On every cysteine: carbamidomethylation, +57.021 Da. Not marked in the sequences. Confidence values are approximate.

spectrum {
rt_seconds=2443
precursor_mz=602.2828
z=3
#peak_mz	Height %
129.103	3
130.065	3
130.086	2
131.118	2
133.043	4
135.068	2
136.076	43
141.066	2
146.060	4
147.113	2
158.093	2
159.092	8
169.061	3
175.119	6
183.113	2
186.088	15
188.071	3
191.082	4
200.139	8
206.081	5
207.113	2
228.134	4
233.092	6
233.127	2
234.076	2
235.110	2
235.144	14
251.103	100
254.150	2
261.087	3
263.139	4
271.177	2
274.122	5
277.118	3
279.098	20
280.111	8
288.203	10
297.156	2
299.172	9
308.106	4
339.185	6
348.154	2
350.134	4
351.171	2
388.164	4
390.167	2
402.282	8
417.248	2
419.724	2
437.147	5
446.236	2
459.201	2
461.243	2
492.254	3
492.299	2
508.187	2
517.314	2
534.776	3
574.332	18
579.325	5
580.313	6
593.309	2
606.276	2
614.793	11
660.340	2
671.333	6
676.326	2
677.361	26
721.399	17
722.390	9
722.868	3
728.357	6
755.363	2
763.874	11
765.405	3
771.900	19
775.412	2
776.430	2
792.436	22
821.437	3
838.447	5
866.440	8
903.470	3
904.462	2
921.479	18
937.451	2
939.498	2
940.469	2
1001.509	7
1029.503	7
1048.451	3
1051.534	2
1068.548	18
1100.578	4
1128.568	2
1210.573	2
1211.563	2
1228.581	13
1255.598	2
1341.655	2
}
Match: DYANLCFEAFGDRVK 99%
Modifications: only the fixed ones
Formula: C80H117N21O25S
Monoisotopic mass: 1803.8250 Da
Error: +0.9 ppm
Matched intensity: 64%
Backbone bonds with an ion: 12 of 14
Source protein: Lactase-like protein (LCTL, Q6UWM7)
Protein positions: 180-194
Organism: Homo sapiens
Order taken from the database: D1-Y2, R13-V14
Peak annotations:
y1-H2O+: 129.10
y1-NH3+: 130.09
imm C(cam): 133.04
imm Y: 136.08
y1+: 147.11
internal-AN-CO: 158.09
internal-AN: 186.09
internal-NL-CO: 200.14
internal-YA-CO: 207.11
internal-NL: 228.13
internal-YA: 235.11
a2+: 251.10
b2-H2O+: 261.09
internal-LC: 274.12
internal-FE: 277.12
b2+: 279.10
internal-CF-CO: 280.11
internal-ANL: 299.17
internal-CF: 308.11
internal-FEA: 348.15
b3+: 350.13
internal-NLC: 388.16
y3+: 402.28
internal-CFE: 437.15
internal-ANLC: 459.20
y8++: 461.24
internal-CFEA: 508.19
y4+: 517.31
y9++: 534.78
y5+: 574.33
y10-NH3++: 606.28
y10++: 614.79
y11++: 671.33
y6+: 721.40
y12++: 728.36
y13-NH3++: 755.36
y13++: 763.87
y7-NH3+: 775.41
y7+: 792.44
y8-H2O+: 903.47
y8+: 921.48
y9+: 1068.55
y10-H2O+: 1210.57
y10+: 1228.58
y11+: 1341.66

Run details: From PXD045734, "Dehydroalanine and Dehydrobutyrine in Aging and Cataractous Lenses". Sample: Homo sapiens. The study quantifies dehydroalanine and dehydrobutyrine modifications on human lens proteins as a function of donor age and age-related nuclear cataract. Lenses from donors of different age groups, with or without cataract, were dissected into regions and fractionated by solubility before label-free proteomics. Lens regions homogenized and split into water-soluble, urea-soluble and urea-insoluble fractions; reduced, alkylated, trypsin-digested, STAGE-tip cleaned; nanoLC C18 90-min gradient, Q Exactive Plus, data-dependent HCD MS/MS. Sample details: material: lens fiber cells; extract: urea-insoluble fraction. Protease for the digest: trypsin. Fragmentation used: HCD.